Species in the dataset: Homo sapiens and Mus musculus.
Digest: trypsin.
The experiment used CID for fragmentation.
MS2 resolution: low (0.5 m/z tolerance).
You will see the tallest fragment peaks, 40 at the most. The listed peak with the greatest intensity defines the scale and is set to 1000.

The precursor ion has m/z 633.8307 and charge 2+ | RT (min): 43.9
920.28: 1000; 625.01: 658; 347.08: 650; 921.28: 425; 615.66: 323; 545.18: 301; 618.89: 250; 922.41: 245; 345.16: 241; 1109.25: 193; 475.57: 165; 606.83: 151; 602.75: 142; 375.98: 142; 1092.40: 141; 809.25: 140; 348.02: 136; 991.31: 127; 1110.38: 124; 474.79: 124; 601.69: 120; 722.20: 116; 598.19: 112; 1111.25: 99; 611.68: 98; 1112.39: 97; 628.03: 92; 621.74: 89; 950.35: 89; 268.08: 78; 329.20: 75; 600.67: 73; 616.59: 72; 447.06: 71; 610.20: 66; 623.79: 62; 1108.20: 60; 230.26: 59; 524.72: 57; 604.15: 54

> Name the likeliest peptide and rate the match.
(+229.16)-DISPYDATR
Estimated probability: 0.99

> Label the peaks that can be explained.
347.08 y3 | 722.20 y6 | 809.25 y7 | 345.16 b1 | 545.18 b3 | 920.28 b6 | 991.31 b7 | 1092.40 b8 | 329.20 y3-H2O | 625.01 prec-H2O²⁺ | 921.28 b6 13C

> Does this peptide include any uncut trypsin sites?
Zero.